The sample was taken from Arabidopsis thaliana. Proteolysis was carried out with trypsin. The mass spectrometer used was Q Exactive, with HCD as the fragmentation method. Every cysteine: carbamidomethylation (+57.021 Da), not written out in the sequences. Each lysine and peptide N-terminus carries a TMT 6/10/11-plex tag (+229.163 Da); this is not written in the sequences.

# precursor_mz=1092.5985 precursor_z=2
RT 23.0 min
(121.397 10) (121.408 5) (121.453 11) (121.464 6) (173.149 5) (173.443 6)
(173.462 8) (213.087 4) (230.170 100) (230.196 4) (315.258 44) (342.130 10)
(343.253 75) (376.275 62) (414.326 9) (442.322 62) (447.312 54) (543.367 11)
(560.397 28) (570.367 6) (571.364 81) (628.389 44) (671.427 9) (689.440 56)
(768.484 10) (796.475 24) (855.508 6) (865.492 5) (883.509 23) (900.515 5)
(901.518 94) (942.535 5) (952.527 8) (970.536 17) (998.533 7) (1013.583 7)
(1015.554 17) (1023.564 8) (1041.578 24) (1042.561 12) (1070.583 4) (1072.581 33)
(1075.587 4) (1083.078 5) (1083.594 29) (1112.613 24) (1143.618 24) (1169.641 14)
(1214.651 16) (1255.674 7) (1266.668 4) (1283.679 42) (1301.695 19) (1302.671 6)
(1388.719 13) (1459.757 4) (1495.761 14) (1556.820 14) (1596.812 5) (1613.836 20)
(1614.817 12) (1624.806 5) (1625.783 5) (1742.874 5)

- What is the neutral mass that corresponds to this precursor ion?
  In daltons, 2183.182, from (m/z − 1.00728) × 2.

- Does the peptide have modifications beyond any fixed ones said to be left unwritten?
  No, none to report.

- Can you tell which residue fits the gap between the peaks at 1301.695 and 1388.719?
  Peak-to-peak difference 87.024; matches serine (S), residue mass 87.032.

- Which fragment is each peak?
  230.170: whole tag
901.518: y6
571.364: b3
343.253: b1
376.275: y1
442.322: b2
689.440: y4
447.312: y2
315.258: a1
628.389: b4
1283.679: b12
1072.581: y8
1083.594: precursor-H2O^2
560.397: y3
796.475: b6
1041.578: b9
1143.618: y9
1112.613: b10
883.509: b7
1613.836: y15
1301.695: y11
1015.554: y7
970.536: b8
1214.651: y10
1169.641: b11
1495.761: b14
1556.820: y14
1388.719: y12
543.367: a3
342.130: PDE internal
768.484: a6
671.427: y4-H2O
414.326: a2
952.527: b8-H2O
1023.564: b9-H2O
998.533: y7-NH3
1013.583: a9
855.508: a7
865.492: b7-H2O
1624.806: b15
1742.874: y16
1596.812: y15-NH3
1459.757: y13
213.087: PD internal

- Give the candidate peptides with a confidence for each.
  #1 IVEGPASSAAGNPDEIAK: 99%

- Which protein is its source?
  Pyrophosphate--fructose 6-phosphate 1-phosphotransferase subunit beta 1 (PFP-BETA1, Q8W4M5), residues 53 to 70; the same sequence is also encoded elsewhere (other genes: 1).

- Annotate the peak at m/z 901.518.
  Ion y6 is the peak at m/z 901.518: the last 6 residues (PDEIAK), charge 1+.